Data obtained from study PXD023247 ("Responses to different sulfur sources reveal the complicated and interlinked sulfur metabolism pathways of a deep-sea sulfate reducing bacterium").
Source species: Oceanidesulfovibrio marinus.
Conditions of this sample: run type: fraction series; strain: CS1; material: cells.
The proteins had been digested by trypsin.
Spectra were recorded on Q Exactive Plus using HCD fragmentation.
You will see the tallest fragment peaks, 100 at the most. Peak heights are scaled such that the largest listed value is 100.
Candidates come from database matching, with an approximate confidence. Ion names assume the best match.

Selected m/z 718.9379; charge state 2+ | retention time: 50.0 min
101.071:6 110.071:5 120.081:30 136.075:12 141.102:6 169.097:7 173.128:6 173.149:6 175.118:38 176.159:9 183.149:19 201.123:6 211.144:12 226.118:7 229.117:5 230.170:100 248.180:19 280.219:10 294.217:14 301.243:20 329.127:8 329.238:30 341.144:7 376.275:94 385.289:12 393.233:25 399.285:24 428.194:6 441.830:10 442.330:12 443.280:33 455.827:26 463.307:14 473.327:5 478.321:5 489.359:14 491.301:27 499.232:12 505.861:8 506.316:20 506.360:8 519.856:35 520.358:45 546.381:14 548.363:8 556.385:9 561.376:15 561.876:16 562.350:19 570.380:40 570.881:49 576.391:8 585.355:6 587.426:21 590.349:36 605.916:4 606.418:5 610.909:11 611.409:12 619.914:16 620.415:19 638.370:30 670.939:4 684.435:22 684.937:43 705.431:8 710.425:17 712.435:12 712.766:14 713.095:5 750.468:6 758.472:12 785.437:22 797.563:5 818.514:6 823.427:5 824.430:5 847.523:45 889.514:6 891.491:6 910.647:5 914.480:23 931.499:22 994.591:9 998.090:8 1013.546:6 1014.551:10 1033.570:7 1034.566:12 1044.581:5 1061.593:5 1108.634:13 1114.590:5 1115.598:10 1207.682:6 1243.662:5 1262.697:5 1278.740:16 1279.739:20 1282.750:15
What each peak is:
376.275 y1 +K[TMT6plex]
489.359 y2 +L
546.381 y3 +G
750.468 y5 +GF
847.523 y6 +P
994.591 y7 +F
1108.634 y8 +N
329.238 b1 +[TMT6plex]-V
443.280 b2 +N
590.349 b3 +F
891.491 b6 +PGF
1061.593 b8 +GL
301.243 a1
562.350 a3
710.425 parent-17^2
120.081 immonium F
230.170 whole tag
Interpretation: [TMT6plex]-VNFPGFGLK[TMT6plex]
Est. probability: 0.99
Mods: a TMT 6/10/11-plex tag on the N-terminus and a TMT 6/10/11-plex tag on K9; Elemental formula: C64[13C]8H111N13[15N]2O15; Precursor mass error: +1.3 ppm; Share of listed intensity explained: 31%; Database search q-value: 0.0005; Source protein: DNA 3'-5' helicase (DQK91_10835, A0A6P1ZFX8); Precursor neutral mass: 1435.861 Da
Looks chimeric with: [TMT6plex]-K[TMT6plex]PLIQTVEFFDK[TMT6plex] (3+), giving y2 491.301, y3 638.370, y4 785.437, b3 797.563, b4 910.647, y5 914.480, y6 1013.546, y7 1114.590